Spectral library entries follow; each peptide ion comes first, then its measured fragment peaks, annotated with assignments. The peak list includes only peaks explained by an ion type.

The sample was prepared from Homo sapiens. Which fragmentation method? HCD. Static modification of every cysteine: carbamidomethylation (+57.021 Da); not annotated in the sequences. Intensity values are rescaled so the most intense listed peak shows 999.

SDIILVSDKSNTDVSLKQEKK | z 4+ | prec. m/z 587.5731
129.102 585 y1-H2O
130.086 104 y1-NH3
147.112 357 y1
173.128 335 internal-SL-CO
175.070 436 a2
185.164 274 internal-LV-CO
187.107 346 internal-VS
199.180 842 internal-II-CO
201.122 352 internal-SL
203.066 550 b2
213.159 177 internal-LV
215.102 103 internal-DV
227.175 608 internal-II
275.206 227 y2
316.149 924 b3
429.232 270 b4
430.763 106 y7^2
480.298 485 y8^2
569.634 514 y15^3
602.656 794 y16^3
640.356 999 y17^3
678.046 768 y18^3
688.869 183 y12^2
689.372 242 y12^2+i
715.740 303 y19^3
716.073 537 y19^3+i
752.917 196 y13^2
853.947 833 y15^2
860.513 254 y7
903.484 677 y16^2
959.580 250 y8
960.023 462 y17^2
Confidence: 99%